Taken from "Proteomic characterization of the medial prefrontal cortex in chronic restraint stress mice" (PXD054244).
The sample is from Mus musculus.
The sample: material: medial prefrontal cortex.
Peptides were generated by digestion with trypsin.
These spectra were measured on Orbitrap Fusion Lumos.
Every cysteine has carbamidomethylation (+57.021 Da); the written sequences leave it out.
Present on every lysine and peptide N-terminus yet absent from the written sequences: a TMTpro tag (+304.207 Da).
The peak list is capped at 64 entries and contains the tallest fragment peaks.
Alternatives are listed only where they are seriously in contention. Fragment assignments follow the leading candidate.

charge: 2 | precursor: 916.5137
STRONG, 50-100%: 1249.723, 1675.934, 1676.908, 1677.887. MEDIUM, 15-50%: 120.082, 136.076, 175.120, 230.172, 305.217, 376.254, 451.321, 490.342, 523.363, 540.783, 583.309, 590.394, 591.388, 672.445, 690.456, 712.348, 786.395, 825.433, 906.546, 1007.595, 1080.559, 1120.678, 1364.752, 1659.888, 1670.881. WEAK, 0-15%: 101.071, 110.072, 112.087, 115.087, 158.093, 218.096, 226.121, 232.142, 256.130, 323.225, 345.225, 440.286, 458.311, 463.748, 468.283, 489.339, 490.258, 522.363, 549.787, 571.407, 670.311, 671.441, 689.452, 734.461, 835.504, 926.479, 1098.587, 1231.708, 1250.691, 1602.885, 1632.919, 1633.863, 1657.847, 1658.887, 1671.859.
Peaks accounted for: 1249.723 -> y11, 175.120 -> y1, 136.076 -> Y immonium, 712.348 -> b3, 583.309 -> b2, 825.433 -> b4, 305.217 -> whole tag, 1364.752 -> y12, 1120.678 -> y10, 1080.559 -> b7-18, 906.546 -> y8, 1007.595 -> y9, 232.142 -> y2, 468.283 -> b1, 926.479 -> b5, 835.504 -> y7, 440.286 -> a1, 734.461 -> y6, 158.093 -> y1-17, 345.225 -> y3, 1231.708 -> y11-18, 458.311 -> y4, 112.087 -> R-17 immonium
Hits: {"YDEITATYLLLGR": "secure"}
Formula: C78[13C]7H135N17[15N]2O25
Backbone bonds with an ion: 11 of 12
Source protein: MAP/microtubule affinity-regulating kinase 3 (Mark3, Q03141)
Species: Mus musculus
Precursor neutral mass: 1831.013 Da
Order not shown by the fragments: Y8-L9